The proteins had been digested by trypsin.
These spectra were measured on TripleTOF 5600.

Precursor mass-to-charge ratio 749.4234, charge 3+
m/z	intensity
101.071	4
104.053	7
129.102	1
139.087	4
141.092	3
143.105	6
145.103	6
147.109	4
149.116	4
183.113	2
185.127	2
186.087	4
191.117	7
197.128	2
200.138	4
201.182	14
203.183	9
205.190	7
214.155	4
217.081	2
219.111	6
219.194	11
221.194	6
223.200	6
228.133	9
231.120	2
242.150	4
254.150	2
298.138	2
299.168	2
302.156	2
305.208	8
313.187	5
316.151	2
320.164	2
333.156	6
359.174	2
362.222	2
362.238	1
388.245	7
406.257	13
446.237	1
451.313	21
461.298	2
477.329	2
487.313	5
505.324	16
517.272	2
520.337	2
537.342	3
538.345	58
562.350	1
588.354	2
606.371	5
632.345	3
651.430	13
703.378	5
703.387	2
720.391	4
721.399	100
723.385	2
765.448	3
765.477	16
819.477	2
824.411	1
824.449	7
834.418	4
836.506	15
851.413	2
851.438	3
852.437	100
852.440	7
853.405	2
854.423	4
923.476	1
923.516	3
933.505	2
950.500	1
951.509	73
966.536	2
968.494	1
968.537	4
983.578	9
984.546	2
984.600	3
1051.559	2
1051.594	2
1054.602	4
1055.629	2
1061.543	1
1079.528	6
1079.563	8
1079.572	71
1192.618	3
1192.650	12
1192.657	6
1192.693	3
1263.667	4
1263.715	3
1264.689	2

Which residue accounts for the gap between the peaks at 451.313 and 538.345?
A difference of 87.032 is observed; it matches serine (S), residue mass 87.032.

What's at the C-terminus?
Lysine [K].

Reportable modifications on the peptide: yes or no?
Yes: an iTRAQ 8-plex tag on the N-terminus and an iTRAQ 8-plex tag on K15.

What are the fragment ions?
y1+ 451.313
y2+ 538.345
y3+ 651.430
y4+ 765.477
y5+ 836.506
y6+ 983.578
y7+ 1054.602
b1+ 406.257
b2+ 505.324
b3+ 606.371
b4+ 721.399
b5+ 852.440
b6+ 951.509
b7+ 1079.572
b8+ 1192.657
b9+ 1263.667
y2-H2O+ 520.337
y5-NH3+ 819.477
y6-NH3+ 966.536
b2-H2O+ 487.313
b3-H2O+ 588.354
b4-H2O+ 703.387
b5-H2O+ 834.418
b6-H2O+ 933.505
b7-H2O+ 1061.543
a2+ 477.329
a5+ 824.449
a6+ 923.516
int LA 185.127
int AN 186.087
int AF-CO 191.117
int VQ-CO 200.138
int QL-CO 214.155
int TD 217.081
int AF 219.111
int VQ 228.133
int QL 242.150
int VTD-H2O 298.138
int ANI 299.168
int QLA 313.187
int VTD 316.151
int FAN 333.156
int MVQ 359.174
int FANI 446.237
immonium Q 101.071
immonium M 104.053

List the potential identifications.
1. (+304.21)-TVTDMVQLAFANISK(+304.21), probability 0.99